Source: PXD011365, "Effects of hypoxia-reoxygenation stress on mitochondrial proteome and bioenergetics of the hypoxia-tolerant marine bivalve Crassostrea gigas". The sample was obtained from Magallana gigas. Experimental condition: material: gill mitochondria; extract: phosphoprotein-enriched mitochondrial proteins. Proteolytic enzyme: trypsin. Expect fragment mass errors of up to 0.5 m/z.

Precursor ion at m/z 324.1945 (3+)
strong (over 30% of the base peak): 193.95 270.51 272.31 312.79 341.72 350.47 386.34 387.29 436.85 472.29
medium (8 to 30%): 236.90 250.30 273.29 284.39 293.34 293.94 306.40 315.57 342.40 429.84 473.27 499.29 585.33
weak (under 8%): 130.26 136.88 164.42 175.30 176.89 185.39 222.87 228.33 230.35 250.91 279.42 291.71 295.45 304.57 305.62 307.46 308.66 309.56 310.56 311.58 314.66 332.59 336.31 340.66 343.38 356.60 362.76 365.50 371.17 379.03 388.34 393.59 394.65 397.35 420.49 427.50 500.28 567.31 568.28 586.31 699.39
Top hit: KTLEINPR
Probability correct: 0.85
Other possibilities: QEKISIPR (confidence 0.10)
More than one sequence is compatible with the scan.
Modified residues: none
Molecular formula: C42H75N13O13
Theoretical neutral mass: 969.5607 Da
Mass error: +1.0 ppm
Backbone bonds with an ion: 4 of 7
Peak assignments, assuming the first: 236.90 [b4^2], 250.30 [y4^2], 272.31 [y2], 284.39 [b5-H2O^2], 293.34 [b5^2], 314.66 [y5^2], 350.47 [b6^2], 386.34 [y3], 387.29 [y3 13C], 472.29 [b4], 473.27 [b4 13C], 499.29 [y4], 500.28 [y4 13C], 585.33 [b5], 586.31 [b5 13C], 699.39 [b6]